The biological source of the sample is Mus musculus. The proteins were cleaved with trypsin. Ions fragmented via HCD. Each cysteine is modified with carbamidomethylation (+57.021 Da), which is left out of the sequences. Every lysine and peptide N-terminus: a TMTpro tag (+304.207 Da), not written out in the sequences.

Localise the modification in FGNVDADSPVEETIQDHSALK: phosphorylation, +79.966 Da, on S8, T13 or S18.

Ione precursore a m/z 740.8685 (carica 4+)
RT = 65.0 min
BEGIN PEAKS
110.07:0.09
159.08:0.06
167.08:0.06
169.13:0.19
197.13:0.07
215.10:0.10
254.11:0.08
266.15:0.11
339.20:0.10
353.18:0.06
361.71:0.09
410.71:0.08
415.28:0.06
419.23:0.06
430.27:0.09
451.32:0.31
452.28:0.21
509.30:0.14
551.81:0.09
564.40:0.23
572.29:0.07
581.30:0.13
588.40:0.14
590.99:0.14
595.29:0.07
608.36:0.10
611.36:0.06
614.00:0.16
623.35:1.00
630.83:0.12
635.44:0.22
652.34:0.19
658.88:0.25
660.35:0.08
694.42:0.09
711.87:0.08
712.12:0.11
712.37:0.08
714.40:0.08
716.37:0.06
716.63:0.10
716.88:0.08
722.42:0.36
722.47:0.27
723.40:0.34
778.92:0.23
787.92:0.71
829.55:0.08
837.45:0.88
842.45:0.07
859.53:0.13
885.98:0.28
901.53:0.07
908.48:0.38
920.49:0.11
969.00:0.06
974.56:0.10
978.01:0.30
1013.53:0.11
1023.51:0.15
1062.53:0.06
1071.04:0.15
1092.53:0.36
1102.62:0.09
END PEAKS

The modification resides on S8; written in full, FGNVDADS(ph)PVEETIQDHSALK. The modification must be on S8, not on T13, to fit y10++ at 723.40, y11++ at 787.92 and y13++ at 885.98. The signal assigned to y10++ at 723.40, y11++ at 787.92 and y13++ at 885.98 is compatible with S8 and not with S18.

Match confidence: 99%
Annotation: 110.07 (imm H), 159.08 (int SA), 169.13 (int PV-CO), 197.13 (int PV), 215.10 (int VD), 430.27 (y5++), 451.32 (y1), 452.28 (b1), 509.30 (b2), 551.81 (y7++), 564.40 (y2), 590.99 (y13+++), 608.36 (y8++), 623.35 (b3), 635.44 (y3), 658.88 (y9++), 694.42 (a4), 714.40 (y10-H2O++), 716.37 (p-H3PO4++++), 716.63 (p-H3PO4++++ M+1), 716.88 (p-H3PO4++++ M+2), 722.42 (b4), 722.47 (y4), 723.40 (y10++), 778.92 (y11-H2O++), 787.92 (y11++), 837.45 (b5), 859.53 (y5), 885.98 (y13++), 908.48 (b6), 920.49 (y14-H3PO4++), 974.56 (y6), 978.01 (y15-H3PO4++), 1013.53 (y16-H3PO4++), 1023.51 (b7), 1071.04 (y17-H3PO4++), 1092.53 (b8-H3PO4), 1102.62 (y7)